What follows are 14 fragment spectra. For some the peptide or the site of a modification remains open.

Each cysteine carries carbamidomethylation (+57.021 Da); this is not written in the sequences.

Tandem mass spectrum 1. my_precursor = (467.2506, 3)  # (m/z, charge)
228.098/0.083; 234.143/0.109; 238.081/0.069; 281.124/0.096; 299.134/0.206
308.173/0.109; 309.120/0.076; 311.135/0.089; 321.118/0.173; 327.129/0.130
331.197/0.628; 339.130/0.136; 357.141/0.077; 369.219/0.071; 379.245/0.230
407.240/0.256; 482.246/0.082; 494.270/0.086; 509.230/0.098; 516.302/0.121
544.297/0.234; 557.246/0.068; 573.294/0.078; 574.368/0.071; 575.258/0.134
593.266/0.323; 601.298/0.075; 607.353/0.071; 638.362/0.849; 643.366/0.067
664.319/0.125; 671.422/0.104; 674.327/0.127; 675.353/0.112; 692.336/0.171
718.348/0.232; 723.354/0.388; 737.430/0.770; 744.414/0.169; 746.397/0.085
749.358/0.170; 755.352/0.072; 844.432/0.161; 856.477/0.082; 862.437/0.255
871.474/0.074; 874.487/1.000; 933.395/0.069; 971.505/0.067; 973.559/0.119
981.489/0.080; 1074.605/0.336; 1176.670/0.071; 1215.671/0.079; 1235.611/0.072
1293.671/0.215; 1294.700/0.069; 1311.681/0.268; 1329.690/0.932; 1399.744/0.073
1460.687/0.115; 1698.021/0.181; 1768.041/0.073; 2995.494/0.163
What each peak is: 234.14 y2 | 331.20 y3 | 638.36 y6 | 737.43 y7 | 369.22 y7(2+) | 874.49 y8 | 973.56 y9 | 1074.61 y10 | 856.48 y8-H2O | 1311.68 y13-NH3 | 309.12 b4-NH3 | 509.23 b6-NH3 | 1399.74 precursor | 308.17 internal-GIH | 407.24 internal-HVGI
Peptide matches:
* ANGT(-h2o)TVHVGIHPSK | likely, 80%

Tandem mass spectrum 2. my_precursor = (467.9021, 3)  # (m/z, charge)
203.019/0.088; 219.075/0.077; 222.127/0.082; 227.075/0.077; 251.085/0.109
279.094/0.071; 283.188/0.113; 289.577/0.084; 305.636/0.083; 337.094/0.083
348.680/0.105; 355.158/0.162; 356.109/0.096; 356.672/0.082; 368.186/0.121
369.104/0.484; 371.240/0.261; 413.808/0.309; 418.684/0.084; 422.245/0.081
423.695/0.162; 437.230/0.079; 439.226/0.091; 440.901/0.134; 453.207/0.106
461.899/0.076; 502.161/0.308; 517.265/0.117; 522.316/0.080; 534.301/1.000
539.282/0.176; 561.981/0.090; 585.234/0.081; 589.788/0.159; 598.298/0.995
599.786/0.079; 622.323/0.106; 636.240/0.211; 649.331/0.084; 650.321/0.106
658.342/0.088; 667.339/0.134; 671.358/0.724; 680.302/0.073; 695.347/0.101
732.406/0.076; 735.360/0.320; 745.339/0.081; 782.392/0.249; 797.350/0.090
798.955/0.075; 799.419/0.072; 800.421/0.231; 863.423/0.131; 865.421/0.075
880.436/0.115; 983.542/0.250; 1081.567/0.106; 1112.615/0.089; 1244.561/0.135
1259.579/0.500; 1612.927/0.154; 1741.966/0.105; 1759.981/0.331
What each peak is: 598.30 y4 | 735.36 y5 | 368.19 y5(2+) | 863.42 y6 | 355.16 b4 | 539.28 b6 | 667.34 b7 | 371.24 y3-CH4SO | 534.30 y4-CH4SO | 671.36 y5-CH4SO | 799.42 y6-CH4SO | 423.70 y6-NH3(2+) | 983.54 y8-CH4SO | 222.13 b3-H2O | 649.33 b7-H2O | 650.32 b7-NH3 | 461.90 precursor-H2O(3+)
Peptide matches:
* GIS(-h2o)DLAQHYLM(ox)R | unlikely, 25%
* GISD(-h2o)LAQHYLM(ox)R | unlikely, 10%
Positional isomers that this scan does not fully resolve.

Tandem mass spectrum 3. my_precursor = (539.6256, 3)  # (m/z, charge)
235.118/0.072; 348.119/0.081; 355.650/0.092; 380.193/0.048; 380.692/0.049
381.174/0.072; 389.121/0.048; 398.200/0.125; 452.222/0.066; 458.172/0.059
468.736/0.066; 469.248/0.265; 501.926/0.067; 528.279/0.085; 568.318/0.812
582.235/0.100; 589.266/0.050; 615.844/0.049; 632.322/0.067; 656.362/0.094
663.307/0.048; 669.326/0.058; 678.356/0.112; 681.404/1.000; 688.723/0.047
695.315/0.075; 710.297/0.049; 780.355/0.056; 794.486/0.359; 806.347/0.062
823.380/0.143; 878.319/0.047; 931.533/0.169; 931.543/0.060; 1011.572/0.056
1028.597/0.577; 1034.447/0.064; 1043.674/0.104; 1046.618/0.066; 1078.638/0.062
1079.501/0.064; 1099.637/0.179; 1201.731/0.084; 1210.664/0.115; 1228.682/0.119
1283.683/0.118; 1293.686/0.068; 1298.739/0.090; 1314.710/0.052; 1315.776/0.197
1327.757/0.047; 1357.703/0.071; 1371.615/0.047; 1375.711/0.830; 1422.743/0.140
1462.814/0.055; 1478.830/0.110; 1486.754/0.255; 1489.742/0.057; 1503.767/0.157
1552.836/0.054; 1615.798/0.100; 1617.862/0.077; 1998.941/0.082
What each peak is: 469.25 y5 | 568.32 y6 | 681.40 y7 | 794.49 y8 | 931.54 y9 | 1028.60 y10 | 1099.64 y11 | 1228.68 y12 | 1375.71 y13 | 1503.77 y14 | 501.93 y14(3+) | 589.27 b5 | 823.38 b7 | 468.74 b8(2+) | 452.22 y5-NH3 | 1011.57 y10-NH3 | 1210.66 y12-H2O | 1357.70 y13-H2O | 1486.75 y14-NH3 | 806.35 b7-NH3 | 235.12 internal-PH | 348.12 internal-M(ox)EA
Peptide matches:
* LQM(ox)EAPHIIVGT(-h2o)PGR | likely, 80%

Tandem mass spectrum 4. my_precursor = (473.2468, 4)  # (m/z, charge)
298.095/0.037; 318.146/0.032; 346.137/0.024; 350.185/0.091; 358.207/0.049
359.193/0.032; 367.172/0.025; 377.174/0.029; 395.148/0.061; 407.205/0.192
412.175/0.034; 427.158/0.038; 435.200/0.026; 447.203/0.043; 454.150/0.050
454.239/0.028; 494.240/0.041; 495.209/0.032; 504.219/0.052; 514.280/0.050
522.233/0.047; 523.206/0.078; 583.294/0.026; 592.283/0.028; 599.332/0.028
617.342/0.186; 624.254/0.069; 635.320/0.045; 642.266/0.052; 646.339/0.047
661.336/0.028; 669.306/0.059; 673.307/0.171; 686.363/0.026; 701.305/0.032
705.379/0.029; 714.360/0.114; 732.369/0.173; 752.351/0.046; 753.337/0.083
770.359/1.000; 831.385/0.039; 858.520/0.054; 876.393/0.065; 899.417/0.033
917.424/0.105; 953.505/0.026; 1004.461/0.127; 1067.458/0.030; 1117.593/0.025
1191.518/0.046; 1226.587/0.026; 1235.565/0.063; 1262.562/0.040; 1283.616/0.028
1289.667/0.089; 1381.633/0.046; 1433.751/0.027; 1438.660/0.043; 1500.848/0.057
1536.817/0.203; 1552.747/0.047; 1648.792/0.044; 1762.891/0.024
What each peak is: 673.31 y5 | 770.36 y6 | 917.42 y7 | 1004.46 y8 | 1381.63 y11 | 1438.66 y12 | 1648.79 y14 | 358.21 y3-H2O | 359.19 y3-NH3 | 752.35 y6-H2O | 753.34 y6-NH3 | 377.17 y6-NH3(2+) | 899.42 y7-H2O | 318.15 internal-T(-h2o)FS | 367.17 internal-HQT | 395.15 internal-PCH | 435.20 internal-GFT(-h2o)F | 523.21 internal-PCHQ | 624.25 internal-PCHQT
Peptide matches:
* KLPLGFT(-h2o)FSFPCHQTK | unlikely, 35%

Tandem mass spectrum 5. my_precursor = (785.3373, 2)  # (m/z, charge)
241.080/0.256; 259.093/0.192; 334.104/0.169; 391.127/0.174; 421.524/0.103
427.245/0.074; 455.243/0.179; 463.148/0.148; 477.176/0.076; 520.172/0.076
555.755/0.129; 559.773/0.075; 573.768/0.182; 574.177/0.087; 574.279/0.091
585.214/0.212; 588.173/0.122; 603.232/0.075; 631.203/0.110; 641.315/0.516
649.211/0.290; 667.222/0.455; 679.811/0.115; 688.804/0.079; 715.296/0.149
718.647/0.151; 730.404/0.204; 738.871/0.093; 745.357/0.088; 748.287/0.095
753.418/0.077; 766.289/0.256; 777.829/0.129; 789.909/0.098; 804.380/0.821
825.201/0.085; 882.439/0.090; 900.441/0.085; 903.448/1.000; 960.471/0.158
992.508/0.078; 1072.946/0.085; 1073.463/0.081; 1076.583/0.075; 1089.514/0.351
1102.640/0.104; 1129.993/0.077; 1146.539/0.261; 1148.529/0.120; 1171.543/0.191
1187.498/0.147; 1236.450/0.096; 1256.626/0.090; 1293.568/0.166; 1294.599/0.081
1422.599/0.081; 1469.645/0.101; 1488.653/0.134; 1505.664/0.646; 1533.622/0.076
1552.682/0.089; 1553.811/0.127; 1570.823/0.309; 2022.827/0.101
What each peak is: 667.22 y6 | 766.29 y7 | 455.24 b4 | 641.32 b5 | 804.38 b6 | 903.45 b7 | 960.47 b8 | 1089.51 b9 | 1146.54 b10 | 573.77 b10(2+) | 1293.57 b11 | 1422.60 b12 | 259.09 y2-H2O | 463.15 y4-H2O | 649.21 y6-H2O | 748.29 y7-H2O | 427.25 a4 | 334.10 internal-EGM(ox) | 391.13 internal-GEGM(ox)
Peptide matches:
* AFVHWYVGEGM(ox)EE | confident, 99%
Modifications: oxidation on M11; Elemental formula: C72H96N16O22S; Calculated mass: 1568.6606 Da; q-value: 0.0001

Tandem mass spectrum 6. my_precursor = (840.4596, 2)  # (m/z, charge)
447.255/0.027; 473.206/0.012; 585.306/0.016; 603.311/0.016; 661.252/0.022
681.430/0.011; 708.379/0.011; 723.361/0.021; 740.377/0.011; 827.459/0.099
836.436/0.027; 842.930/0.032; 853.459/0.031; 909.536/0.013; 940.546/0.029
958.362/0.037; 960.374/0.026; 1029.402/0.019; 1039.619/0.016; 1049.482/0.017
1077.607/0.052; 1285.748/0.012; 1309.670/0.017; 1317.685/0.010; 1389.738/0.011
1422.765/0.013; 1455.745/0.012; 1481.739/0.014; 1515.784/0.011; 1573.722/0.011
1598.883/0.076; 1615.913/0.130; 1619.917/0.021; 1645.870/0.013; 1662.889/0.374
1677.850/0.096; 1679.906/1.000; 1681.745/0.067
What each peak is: 447.26 y4 | 827.46 y8 | 940.55 y9 | 1077.61 y10 | 603.31 b5 | 740.38 b6 | 853.46 b7 | 473.21 b4-NH3 | 585.31 b5-H2O | 836.44 b7-NH3 | 1317.69 b12-NH3 | 1515.78 b14-H2O | 1679.91 precursor
Peptide matches:
* QM(ox)ITIHLPSPVTAQK | probable, 90%
Modifications: oxidation on M2; Elemental formula: C74H126N20O22S; Calculated mass: 1678.9076 Da; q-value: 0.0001; Taxon: Mus musculus

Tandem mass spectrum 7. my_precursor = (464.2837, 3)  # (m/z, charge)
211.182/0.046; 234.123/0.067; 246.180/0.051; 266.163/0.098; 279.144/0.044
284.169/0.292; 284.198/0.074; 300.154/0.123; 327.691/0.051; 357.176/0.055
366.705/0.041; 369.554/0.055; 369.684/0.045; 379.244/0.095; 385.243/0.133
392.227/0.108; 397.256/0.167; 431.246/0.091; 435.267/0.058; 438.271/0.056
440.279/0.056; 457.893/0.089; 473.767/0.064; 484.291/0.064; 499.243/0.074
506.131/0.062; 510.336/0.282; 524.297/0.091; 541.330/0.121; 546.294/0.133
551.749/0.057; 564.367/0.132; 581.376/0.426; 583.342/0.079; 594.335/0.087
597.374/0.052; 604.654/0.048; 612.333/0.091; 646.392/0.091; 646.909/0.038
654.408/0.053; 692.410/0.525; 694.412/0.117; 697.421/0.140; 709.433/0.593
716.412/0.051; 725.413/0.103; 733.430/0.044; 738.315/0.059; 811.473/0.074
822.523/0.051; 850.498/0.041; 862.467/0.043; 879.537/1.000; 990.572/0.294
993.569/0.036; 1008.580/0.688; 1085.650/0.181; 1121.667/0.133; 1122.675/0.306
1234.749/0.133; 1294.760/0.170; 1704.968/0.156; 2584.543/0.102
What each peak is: 284.17 y2 | 397.26 y3 | 510.34 y4 | 581.38 y5 | 709.43 y6 | 822.52 y7 | 879.54 y8 | 440.28 y8(2+) | 1008.58 y9 | 1121.67 y10 | 1234.75 y11 | 646.39 y12(2+) | 266.16 y2-H2O | 379.24 y3-H2O | 692.41 y6-NH3 | 990.57 y9-H2O | 284.20 internal-GIL | 300.15 internal-LEG | 435.27 internal-AILH
Peptide matches:
* VGILEGLQAILHK | confident, 99%
Modifications: none; Elemental formula: C64H111N17O17; Calculated mass: 1389.8344 Da; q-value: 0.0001; Taxon: Mus musculus

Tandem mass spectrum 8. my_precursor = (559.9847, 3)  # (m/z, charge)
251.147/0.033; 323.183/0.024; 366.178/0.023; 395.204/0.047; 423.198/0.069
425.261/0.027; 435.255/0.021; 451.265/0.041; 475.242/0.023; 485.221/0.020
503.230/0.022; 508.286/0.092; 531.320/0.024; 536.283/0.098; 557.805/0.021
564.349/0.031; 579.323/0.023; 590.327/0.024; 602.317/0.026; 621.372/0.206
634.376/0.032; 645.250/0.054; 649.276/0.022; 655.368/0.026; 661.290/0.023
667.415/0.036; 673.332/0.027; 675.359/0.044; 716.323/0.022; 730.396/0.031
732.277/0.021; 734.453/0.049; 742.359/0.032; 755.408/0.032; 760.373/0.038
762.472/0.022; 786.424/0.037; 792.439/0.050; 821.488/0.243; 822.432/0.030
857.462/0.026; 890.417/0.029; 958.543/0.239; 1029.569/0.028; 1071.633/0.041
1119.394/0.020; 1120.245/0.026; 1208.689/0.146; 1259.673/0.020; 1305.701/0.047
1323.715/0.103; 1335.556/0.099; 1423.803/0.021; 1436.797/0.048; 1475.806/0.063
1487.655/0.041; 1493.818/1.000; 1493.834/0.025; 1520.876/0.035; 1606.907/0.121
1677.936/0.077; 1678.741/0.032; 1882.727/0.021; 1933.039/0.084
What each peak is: 451.27 y3 | 564.35 y4 | 621.37 y5 | 734.45 y6 | 821.49 y7 | 958.54 y8 | 1071.63 y9 | 1208.69 y10 | 1323.72 y11 | 1436.80 y12 | 1493.82 y13 | 1606.91 y14 | 857.46 b8 | 557.81 b11(2+) | 1305.70 y11-H2O | 1475.81 y13-H2O | 1677.94 precursor | 366.18 internal-LDH | 395.20 internal-HSLG | 423.20 internal-GLDH | 475.24 internal-HLHS
Peptide matches:
* ALGLDHLHSLGIIYR | confident, 99%
Modifications: none; Elemental formula: C77H124N22O20; Calculated mass: 1676.9362 Da; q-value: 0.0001; Taxon: Mus musculus

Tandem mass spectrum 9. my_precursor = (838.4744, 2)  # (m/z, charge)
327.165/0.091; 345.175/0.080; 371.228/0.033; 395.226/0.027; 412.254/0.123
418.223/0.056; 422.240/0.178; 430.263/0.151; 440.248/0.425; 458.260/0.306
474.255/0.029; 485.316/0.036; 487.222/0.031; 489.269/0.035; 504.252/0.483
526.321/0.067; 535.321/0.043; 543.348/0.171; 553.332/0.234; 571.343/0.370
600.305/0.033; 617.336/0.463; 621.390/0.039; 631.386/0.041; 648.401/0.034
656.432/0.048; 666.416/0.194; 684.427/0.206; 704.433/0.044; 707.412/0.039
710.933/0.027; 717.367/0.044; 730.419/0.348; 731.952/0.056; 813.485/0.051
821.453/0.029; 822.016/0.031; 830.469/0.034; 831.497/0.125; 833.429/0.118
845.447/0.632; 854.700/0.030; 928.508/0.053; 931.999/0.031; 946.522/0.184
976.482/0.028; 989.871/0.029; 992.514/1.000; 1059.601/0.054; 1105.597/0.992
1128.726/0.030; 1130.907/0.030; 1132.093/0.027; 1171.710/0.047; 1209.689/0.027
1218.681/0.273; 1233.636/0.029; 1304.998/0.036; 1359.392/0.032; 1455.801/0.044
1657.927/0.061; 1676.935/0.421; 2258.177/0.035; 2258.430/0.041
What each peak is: 504.25 y4 | 617.34 y5 | 730.42 y6 | 845.45 y7 | 992.51 y8 | 1105.60 y9 | 1218.68 y10 | 345.18 b4 | 458.26 b5 | 571.34 b6 | 684.43 b7 | 831.50 b8 | 946.52 b9 | 1059.60 b10 | 487.22 y4-NH3 | 600.31 y5-NH3 | 327.17 b4-H2O | 440.25 b5-H2O | 553.33 b6-H2O | 666.42 b7-H2O | 813.49 b8-H2O | 928.51 b9-H2O | 430.26 a5 | 543.35 a6 | 656.43 a7 | 371.23 internal-LGSL | 489.27 internal-ILFD
Peptide matches:
* SLGSLILFDILSNQR | confident, 99%
Modifications: none; Elemental formula: C75H126N20O23; Calculated mass: 1674.9305 Da; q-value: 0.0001; Taxon: Mus musculus

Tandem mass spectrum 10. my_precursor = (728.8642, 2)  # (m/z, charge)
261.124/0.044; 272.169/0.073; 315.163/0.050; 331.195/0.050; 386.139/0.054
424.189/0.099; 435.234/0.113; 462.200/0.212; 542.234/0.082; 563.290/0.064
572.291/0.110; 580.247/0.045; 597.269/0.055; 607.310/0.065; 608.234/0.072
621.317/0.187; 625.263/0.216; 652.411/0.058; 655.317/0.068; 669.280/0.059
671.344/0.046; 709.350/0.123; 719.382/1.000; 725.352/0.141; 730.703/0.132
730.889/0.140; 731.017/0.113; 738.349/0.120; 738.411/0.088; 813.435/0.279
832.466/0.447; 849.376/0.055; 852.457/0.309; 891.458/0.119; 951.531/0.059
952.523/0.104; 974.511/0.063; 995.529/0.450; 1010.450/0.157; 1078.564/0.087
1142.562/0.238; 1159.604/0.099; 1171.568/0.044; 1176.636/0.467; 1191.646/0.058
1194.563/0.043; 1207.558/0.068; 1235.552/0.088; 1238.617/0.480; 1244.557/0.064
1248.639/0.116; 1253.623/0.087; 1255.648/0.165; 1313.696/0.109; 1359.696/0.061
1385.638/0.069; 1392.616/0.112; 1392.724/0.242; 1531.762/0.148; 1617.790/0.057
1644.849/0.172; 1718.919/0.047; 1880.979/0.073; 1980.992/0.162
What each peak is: 272.17 y2 | 435.23 y3 | 563.29 y4 | 719.38 y6 | 832.47 y7 | 995.53 y8 | 1142.56 y9 | 1255.65 y10 | 315.16 b3 | 462.20 b4 | 625.26 b5 | 738.35 b6 | 1078.56 y9-CH4SO | 1191.65 y10-CH4SO | 1238.62 y10-NH3 | 608.23 b5-NH3 | 597.27 a5 | 261.12 internal-IM(ox) | 424.19 internal-IM(ox)Y
Peptide matches:
* SNIM(ox)YIVGQYPR | confident, 99%
Modifications: oxidation on M4; Elemental formula: C65H101N17O19S; Calculated mass: 1455.7180 Da; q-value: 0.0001; Taxon: Mus musculus

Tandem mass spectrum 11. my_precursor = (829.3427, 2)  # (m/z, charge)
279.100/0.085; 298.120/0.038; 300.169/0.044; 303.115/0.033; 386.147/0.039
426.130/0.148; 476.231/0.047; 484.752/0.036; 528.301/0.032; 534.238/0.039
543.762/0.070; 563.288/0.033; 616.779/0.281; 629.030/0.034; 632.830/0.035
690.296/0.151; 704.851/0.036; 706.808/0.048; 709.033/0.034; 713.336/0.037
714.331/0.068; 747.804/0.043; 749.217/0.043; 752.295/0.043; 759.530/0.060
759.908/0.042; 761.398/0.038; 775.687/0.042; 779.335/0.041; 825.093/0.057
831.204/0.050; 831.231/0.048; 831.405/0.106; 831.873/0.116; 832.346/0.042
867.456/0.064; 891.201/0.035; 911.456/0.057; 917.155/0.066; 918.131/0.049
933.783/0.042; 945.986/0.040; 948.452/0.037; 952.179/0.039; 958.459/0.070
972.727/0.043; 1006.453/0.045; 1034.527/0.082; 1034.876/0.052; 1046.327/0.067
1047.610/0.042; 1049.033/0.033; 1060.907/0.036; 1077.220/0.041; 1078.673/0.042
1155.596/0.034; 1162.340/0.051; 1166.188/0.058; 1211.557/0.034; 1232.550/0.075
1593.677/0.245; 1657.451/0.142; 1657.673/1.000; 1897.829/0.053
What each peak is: 1006.45 y8 | 1232.55 y10 | 616.78 y10(2+) | 690.30 y11(2+) | 747.80 y12(2+) | 279.10 b2 | 426.13 b3 | 1657.67 precursor
Peptide matches:
* YDM(ox)PEDSDTYLHR | possible, 60%

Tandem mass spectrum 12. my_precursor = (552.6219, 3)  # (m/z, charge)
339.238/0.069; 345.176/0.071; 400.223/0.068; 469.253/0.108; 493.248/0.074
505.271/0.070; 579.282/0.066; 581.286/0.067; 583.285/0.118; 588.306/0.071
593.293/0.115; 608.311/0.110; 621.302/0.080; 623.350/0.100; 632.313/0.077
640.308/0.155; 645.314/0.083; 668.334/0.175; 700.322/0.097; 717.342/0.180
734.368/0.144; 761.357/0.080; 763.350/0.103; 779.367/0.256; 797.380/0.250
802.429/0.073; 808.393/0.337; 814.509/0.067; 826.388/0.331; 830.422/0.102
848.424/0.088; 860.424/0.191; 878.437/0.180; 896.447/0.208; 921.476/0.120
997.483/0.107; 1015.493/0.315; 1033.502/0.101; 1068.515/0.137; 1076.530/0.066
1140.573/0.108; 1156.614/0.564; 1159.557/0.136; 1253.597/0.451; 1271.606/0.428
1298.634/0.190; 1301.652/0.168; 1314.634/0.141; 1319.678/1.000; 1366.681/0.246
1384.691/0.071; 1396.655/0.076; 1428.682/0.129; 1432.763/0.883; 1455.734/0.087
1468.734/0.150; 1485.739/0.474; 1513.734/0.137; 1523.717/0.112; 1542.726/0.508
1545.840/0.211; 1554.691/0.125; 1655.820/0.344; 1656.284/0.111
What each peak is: -
Peptide matches: unassigned

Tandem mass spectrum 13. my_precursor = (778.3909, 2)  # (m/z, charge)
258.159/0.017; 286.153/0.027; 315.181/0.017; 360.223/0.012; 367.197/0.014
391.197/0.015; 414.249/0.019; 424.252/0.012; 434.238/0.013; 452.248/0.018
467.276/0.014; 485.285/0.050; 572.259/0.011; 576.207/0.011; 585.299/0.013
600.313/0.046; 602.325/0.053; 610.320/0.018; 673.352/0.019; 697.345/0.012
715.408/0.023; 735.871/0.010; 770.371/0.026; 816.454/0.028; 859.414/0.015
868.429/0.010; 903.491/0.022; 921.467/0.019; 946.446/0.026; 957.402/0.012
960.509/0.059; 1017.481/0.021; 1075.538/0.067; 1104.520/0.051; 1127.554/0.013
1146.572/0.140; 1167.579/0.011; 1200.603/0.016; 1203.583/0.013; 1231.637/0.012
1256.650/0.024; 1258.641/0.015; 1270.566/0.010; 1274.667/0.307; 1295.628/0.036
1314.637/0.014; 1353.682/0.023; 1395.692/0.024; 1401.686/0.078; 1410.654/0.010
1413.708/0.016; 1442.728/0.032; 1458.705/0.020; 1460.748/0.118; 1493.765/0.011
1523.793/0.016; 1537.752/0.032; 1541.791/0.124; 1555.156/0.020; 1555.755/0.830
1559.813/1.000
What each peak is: 367.20 y3 | 859.41 y7 | 946.45 y8 | 1017.48 y9 | 1104.52 y10 | 1203.58 y11 | 1401.69 y13 | 1458.71 y14 | 452.25 b5 | 610.32 b7 | 697.35 b8 | 434.24 b5-H2O | 424.25 a5 | 1555.76 precursor
Peptide matches:
* PGPTVSASYSLEYGK | probable, 90%
Modifications: none; Elemental formula: C70H106N16O24; Calculated mass: 1554.7566 Da; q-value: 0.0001; Taxon: Mus musculus

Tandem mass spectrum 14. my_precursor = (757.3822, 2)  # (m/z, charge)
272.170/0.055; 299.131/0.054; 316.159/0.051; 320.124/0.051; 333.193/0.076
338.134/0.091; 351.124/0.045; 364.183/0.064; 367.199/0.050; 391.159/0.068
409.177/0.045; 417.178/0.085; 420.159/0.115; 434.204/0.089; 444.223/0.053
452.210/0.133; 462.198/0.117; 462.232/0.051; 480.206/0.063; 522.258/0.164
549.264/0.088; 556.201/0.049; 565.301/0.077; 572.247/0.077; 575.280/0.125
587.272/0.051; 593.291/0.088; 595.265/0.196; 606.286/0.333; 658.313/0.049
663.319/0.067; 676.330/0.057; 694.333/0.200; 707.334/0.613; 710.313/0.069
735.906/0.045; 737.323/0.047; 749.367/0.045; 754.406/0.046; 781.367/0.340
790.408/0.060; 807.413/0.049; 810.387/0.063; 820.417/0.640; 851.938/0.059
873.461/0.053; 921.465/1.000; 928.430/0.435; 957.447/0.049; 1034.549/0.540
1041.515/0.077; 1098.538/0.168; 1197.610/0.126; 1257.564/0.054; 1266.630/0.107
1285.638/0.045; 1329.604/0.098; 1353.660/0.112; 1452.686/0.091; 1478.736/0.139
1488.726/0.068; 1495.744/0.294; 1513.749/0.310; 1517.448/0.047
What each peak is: 921.47 y8 | 1034.55 y9 | 480.21 b5 | 593.29 b6 | 707.33 b7 | 462.20 b5-H2O | 575.28 b6-H2O | 452.21 a5 | 565.30 a6 | 1513.75 precursor | 364.18 internal-YSL
Peptide matches:
* ASTYGLNYSLLQPS | possible, 50%

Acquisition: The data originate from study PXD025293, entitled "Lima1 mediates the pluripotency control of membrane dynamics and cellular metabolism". Sample from Mus musculus. Enzymatic digestion was performed using trypsin. Instrument used: timsTOF Pro. Fragment peaks have been charge-reduced to 1+ wherever their charge could be determined.